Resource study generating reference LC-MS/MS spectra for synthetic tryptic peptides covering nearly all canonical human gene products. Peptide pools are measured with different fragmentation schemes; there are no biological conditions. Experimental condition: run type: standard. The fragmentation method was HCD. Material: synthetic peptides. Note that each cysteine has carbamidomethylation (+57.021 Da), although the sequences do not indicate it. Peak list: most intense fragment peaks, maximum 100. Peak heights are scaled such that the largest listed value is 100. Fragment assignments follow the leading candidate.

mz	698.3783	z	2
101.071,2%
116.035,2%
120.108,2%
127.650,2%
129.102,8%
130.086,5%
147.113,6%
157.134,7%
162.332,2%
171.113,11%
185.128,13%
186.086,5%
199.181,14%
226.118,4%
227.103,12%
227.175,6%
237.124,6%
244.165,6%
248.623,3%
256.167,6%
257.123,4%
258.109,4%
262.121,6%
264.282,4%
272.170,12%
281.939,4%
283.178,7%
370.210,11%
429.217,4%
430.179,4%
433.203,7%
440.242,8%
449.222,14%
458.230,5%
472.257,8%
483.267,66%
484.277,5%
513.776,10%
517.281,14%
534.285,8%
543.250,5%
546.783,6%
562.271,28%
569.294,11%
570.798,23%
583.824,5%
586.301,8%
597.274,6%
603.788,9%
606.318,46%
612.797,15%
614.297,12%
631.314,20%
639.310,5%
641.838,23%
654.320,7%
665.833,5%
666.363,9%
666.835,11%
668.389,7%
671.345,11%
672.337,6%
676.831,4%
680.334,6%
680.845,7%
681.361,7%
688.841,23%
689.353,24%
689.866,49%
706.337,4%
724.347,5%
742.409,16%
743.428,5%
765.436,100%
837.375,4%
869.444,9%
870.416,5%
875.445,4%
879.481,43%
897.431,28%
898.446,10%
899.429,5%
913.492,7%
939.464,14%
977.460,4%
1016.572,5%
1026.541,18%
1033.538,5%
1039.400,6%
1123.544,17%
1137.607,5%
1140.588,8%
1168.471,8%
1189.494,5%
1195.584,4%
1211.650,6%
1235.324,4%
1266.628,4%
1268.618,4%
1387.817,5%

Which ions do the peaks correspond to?
272.170 -> y2 | 483.267 -> y4 | 668.389 -> y6 | 765.436 -> y7 | 879.481 -> y8 | 440.242 -> y8(2+) | 1026.541 -> y9 | 513.776 -> y9(2+) | 1140.588 -> y10 | 570.798 -> y10(2+) | 1211.650 -> y11 | 606.318 -> y11(2+) | 641.838 -> y12(2+) | 185.128 -> b2 | 256.167 -> b3 | 370.210 -> b4 | 517.281 -> b5 | 631.314 -> b6 | 913.492 -> b9 | 1123.544 -> y10-NH3 | 614.297 -> b6-NH3 | 157.134 -> a2 | 689.866 -> parent-NH3(2+) | 186.086 -> internal AN | 257.123 -> internal AAN | 262.121 -> internal NF | 283.178 -> internal PGK

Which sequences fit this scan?
LAANFNPGKPNPR, 0.99